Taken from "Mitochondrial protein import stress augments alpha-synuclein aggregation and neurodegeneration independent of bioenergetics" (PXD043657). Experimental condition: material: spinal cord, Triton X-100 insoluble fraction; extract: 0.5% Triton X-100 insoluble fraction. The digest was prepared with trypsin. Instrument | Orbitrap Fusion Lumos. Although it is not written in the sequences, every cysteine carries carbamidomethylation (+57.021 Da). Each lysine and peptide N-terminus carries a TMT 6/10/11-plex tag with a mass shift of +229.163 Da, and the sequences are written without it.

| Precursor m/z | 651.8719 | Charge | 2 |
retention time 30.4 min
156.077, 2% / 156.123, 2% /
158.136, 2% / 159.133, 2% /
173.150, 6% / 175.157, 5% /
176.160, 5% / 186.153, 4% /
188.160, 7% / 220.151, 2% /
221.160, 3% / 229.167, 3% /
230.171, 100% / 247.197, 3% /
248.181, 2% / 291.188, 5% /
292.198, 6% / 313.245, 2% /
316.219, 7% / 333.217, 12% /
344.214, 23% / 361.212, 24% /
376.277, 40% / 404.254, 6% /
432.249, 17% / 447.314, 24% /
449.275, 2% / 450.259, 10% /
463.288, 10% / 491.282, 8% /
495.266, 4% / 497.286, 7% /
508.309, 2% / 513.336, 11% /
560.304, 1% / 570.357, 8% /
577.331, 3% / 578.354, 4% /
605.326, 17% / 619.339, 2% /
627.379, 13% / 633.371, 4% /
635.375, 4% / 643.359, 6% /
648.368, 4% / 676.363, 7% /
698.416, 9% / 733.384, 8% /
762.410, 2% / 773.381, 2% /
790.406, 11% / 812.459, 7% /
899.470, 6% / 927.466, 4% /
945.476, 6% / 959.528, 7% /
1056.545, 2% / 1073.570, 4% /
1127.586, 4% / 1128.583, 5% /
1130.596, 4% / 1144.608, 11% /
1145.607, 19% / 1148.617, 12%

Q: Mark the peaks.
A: tag ion = 230.171, y1 = 376.277, b1 = 344.214, b3 = 605.326, y4 = 627.379, b6 = 790.406, y2 = 513.336, a2 = 463.288, y5 = 698.416, b2 = 491.282, b5 = 733.384, y3 = 570.357, a1 = 316.219, y7 = 959.528, b4 = 676.363, y6 = 812.459, precursor-NH3++ = 643.359, a7 = 899.470, b7 = 927.466, a4 = 648.368, a3 = 577.331, a6 = 762.410, b6-NH3 = 773.381

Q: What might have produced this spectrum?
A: NFNAGGHK
Conf.: 0.99